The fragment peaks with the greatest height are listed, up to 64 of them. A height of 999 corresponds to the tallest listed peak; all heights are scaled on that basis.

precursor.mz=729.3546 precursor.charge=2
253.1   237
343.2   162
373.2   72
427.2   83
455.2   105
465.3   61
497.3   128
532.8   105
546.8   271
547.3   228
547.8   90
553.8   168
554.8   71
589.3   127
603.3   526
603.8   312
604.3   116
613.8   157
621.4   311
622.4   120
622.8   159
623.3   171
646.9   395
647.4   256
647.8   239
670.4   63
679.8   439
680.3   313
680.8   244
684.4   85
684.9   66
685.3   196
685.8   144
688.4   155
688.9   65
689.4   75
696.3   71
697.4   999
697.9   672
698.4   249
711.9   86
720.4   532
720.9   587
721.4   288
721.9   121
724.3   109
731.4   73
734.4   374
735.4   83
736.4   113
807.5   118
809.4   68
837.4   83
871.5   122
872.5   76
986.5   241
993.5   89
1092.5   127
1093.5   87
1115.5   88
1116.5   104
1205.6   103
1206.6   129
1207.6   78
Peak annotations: 253.1 [y2], 343.2 [b3], 455.2 [b4-NH3], 465.3 [y4], 497.3 [b8++], 546.8 [b9++], 603.3 [b10++ or y5-H2O], 621.4 [y5], 622.4 [y5 13C], 622.8 [y10++], 646.9 [b11++], 679.8 [y11++], 696.3 [a6], 720.4 [precursor-H2O++], 724.3 [b6], 734.4 [y6], 735.4 [y6 13C], 809.4 [a7], 837.4 [b7], 871.5 [y7], 872.5 [y7 13C], 986.5 [y8], 993.5 [b8], 1092.5 [b9], 1093.5 [b9 13C], 1115.5 [y9], 1205.6 [b10]
Candidate: VNEEDHLRVISM[Oxidation]
Confidence: 99%
PTMs: oxidation on M12
Chemical formula: C60H100N18O22S
Calculated monoisotopic mass: 1456.6980 Da
Intensity explained: 42%
Specificity: one end was not made by the enzyme
Residues whose order the peaks leave open: none

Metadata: Species: Homo sapiens. Experimental condition: material: neural retina; clinical group: healthy (no visual impairment). Protein digestion was performed with chymotrypsin. The instrument used was timsTOF Pro 2. Fragment masses are of low resolution, good to about 0.5 m/z.